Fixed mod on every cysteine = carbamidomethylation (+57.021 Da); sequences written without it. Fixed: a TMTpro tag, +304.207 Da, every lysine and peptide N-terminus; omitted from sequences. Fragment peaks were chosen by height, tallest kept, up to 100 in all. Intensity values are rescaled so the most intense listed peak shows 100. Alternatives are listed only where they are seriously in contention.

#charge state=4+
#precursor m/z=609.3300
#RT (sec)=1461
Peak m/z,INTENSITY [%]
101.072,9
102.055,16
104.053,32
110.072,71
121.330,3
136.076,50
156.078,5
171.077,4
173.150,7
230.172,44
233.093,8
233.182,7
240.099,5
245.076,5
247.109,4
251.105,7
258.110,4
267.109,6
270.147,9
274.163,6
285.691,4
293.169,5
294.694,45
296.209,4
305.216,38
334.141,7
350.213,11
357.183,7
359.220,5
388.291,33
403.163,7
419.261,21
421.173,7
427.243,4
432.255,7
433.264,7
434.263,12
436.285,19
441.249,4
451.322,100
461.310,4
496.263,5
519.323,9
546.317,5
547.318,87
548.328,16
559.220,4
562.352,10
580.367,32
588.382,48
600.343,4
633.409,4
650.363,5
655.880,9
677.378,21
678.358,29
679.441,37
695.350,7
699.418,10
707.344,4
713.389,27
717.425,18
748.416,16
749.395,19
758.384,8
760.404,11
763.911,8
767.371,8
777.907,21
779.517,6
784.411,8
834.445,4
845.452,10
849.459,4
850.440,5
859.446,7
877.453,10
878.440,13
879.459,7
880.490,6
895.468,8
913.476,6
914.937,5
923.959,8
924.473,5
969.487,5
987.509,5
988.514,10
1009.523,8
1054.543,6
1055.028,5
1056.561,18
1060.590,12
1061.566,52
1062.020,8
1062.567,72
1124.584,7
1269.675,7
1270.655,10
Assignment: NQMAEKDEYEHK
Conf.: very strong
Mods: only the fixed ones
Molecular formula: C87[13C]21H171N21[15N]6O33S
Precursor mass error: +5.3 ppm
Bond coverage: 11 of 11
Measured neutral mass: 2433.291 Da
Residues the ladder does not order: none
Peak labels: 101.072 Q immonium | 102.055 E immonium | 104.053 M immonium | 110.072 H immonium | 136.076 Y immonium | 245.076 int. DE | 267.109 int. EH | 294.694 y2^2 | 305.216 cleaved tag | 350.213 y3-H2O^2 | 359.220 y3^2 | 419.261 b1 | 451.322 y1 | 496.263 y5-H2O^2 | 519.323 a2 | 547.318 b2 | 559.220 int. EYEH | 562.352 int. EK | 588.382 y2 | 650.363 a3 | 655.880 b6^2 | 677.378 int. EKD | 678.358 b3 | 699.418 y3-H2O | 713.389 b7^2 | 717.425 y3 | 748.416 int. AEKD | 749.395 b4 | 777.907 b8^2 | 834.445 y8-H2O^2 | 850.440 b9-H2O^2 | 859.446 b9^2 | 878.440 b5 | 880.490 y4 | 923.959 b10^2 | 1009.523 y5

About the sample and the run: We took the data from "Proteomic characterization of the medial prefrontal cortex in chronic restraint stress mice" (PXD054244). This one is from Mus musculus. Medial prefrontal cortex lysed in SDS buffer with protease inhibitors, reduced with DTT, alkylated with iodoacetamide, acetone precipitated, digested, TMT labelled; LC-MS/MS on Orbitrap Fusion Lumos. Sample conditions: material: medial prefrontal cortex. Digest: trypsin. What were the spectra measured on? Orbitrap Fusion Lumos.